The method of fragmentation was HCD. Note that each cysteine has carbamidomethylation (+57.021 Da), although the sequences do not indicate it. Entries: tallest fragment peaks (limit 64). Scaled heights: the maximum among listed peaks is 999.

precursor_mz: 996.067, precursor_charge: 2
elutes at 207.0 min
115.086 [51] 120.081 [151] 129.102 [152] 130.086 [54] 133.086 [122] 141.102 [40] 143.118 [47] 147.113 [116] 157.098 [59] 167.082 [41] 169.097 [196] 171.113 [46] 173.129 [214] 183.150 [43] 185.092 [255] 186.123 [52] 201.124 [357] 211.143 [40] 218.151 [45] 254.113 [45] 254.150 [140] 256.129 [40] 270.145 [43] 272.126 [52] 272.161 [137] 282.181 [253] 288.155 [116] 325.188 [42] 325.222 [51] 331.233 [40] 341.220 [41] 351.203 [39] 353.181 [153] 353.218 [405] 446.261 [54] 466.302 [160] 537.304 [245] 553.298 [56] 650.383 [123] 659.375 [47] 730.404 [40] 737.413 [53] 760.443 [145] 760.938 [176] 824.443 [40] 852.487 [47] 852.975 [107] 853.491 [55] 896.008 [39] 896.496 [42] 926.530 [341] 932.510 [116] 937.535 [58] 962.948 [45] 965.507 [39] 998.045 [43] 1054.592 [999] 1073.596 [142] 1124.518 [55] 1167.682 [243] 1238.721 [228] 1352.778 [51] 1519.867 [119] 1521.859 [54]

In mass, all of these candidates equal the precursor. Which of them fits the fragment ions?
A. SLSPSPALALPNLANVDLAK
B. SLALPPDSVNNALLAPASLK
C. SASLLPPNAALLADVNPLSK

SLSPSPALALPNLANVDLAK, labeled A.

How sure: 0.99
Fragment matches: y1 (147.113), y2 (218.151), y3 (331.233), y4 (446.261), y6 (659.375), y7 (730.404), y10 (1054.592), y11 (1167.682), y12 (1238.721), y15 (1519.867), y15++ (760.443), y17++ (852.487), y18++ (896.008), b2 (201.124), b3 (288.155), b9 (824.443), b10 (937.535), y1-H2O (129.102), y1-NH3 (130.086), b3-H2O (270.145), a2 (173.129), SPS-H2O internal (254.113), SPA internal (256.129), SPS internal (272.126), PAL internal (282.181), LPN internal (325.188), PSPA internal (353.181), PALA internal (353.218), PALAL internal (466.302), PSPALA internal (537.304), y15++ M+1 (760.938)